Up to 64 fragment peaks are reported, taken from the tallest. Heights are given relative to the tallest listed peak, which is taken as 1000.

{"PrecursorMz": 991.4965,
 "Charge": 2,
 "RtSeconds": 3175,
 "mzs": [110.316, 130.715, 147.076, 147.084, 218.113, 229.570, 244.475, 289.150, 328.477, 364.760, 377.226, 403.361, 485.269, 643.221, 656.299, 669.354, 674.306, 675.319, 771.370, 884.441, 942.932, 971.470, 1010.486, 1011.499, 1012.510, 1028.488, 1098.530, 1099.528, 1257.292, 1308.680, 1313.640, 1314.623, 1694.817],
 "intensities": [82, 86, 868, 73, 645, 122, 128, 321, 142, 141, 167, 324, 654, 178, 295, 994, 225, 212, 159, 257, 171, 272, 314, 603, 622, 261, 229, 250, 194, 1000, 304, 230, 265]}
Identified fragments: 1308.680 -> y14 | 669.354 -> y7 | 147.076 -> y1 | 485.269 -> y5 | 218.113 -> y2 | 1012.510 -> y11 isotope | 1011.499 -> y11 | 289.150 -> y3 | 1010.486 -> b10-H2O | 1313.640 -> b13 | 656.299 -> b6-H2O | 971.470 -> b9 | 1028.488 -> b10 | 884.441 -> b8 | 1099.528 -> y12 isotope | 1098.530 -> y12 | 674.306 -> b6 | 771.370 -> b7
Proposed peptides:
1. LSASWEPLSGPSTPSPVAAQ [confident]
Share of listed intensity explained: 77% | Cleavages seen: 10 of 19

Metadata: The sample derives from Homo sapiens. Which fragmentation method? HCD.